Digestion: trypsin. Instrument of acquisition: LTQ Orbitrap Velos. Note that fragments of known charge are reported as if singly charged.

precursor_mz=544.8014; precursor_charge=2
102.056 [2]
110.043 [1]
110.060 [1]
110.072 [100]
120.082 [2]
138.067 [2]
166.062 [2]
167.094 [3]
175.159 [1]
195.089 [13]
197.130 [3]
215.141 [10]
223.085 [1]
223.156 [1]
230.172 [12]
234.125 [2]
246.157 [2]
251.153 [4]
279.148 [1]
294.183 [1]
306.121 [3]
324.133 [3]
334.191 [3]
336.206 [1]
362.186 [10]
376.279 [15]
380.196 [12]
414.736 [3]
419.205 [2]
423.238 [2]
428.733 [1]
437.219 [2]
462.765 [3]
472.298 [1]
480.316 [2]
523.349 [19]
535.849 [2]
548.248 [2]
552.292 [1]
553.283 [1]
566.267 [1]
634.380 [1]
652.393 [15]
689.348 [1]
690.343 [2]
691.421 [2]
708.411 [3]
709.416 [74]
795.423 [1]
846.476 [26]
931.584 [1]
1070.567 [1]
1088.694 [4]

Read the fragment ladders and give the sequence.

Precursor at m/z 544.8014 and 2+, hence neutral mass 1087.588 Da.

y fragments, read from the C-terminus, starting with one water and one proton (19.018):
y1 376.279: +357.261 = K(+229.16)
y2 523.349: +147.070 = F
y3 652.393: +129.044 = E
y4 709.416: +57.023 = G
y5 846.476: +137.060 = H
What is left from the last y ion to MH+: 242.12 = maybe E + L/I, or N + Q; order not shown

For the b series, read from the N-terminus and start from a proton (1.007):
b ion 380.196: +379.189 = a stretch of undetermined residues
b ion 437.219: +57.023 = G
b ion 566.267: +129.048 = E
Difference between MH+ less water and the last b ion: 504.32 = maybe F + K(+229.16); order not shown

The steps fix [242.12]HGEFK(+229.16), where a mass stands for residues that they leave open.

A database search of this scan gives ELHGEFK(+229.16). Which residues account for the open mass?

EL accounts for the 242.12 gap (calc. 242.127).
Whole peptide: calculated 1087.586 Da, measured 1087.588.

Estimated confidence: 98%
Fragment assignments:
376.279 → y1
523.349 → y2
652.393 → y3
709.416 → y4
846.476 → y5
380.196 → b3
437.219 → b4
566.267 → b5
634.380 → y3-H2O
414.736 → y5-H2O^2
362.186 → b3-H2O
419.205 → b4-H2O
548.248 → b5-H2O
102.056 → a1
215.141 → a2
167.094 → int. HG-CO
195.089 → int. HG
223.156 → int. LH-CO
251.153 → int. LH
306.121 → int. HGE-H2O
324.133 → int. HGE
110.072 → imm(H)
120.082 → imm(F)
230.172 → cleaved tag